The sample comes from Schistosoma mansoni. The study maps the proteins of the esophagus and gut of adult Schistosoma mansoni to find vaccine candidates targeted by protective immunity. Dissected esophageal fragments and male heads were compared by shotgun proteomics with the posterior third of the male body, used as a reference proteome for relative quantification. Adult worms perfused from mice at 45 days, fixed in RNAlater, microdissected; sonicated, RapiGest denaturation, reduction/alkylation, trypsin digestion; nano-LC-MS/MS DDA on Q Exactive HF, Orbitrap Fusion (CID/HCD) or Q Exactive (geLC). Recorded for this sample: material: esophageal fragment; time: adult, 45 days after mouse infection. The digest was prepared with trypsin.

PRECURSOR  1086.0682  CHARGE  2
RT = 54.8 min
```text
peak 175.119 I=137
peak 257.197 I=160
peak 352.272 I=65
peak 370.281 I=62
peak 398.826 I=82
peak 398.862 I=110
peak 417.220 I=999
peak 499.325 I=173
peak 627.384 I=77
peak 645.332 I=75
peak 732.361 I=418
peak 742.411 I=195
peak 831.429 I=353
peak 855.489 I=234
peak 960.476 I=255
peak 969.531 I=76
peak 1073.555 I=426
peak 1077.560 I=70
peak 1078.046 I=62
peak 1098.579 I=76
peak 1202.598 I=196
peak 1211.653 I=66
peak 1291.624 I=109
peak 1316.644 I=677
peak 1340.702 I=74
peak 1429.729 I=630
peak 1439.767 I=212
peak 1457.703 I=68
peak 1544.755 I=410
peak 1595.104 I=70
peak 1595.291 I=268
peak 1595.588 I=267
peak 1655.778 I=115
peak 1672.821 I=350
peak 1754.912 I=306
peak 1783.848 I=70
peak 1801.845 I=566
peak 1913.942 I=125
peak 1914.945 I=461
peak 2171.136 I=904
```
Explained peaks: 417.220: y4; 2171.136: prec; 1316.644: y12; 1429.729: y13; 1801.845: y16; 1914.945: y17; 1073.555: y10; 732.361: y7; 1544.755: y14; 831.429: y8; 1672.821: y15; 1754.912: b15; 960.476: y9; 855.489: b7; 1439.767: b12; 1202.598: y11; 742.411: b6; 499.325: b4; 257.197: b2; 175.119: y1; 1655.778: y15-NH3; 627.384: b5; 1098.579: b9; 969.531: b8; 645.332: y6; 1340.702: b11; 1077.560: prec-NH3(2+); 1783.848: y16-H2O; 1211.653: b10; 352.272: b3-H2O; 370.281: b3
Proposed peptides: {"KKLEQDINELEVSLDGANR": 0.99}
Modifications: none
Molecular formula: C91H155N27O34
Matched intensity: 88%
Cleavages seen: 14 of 18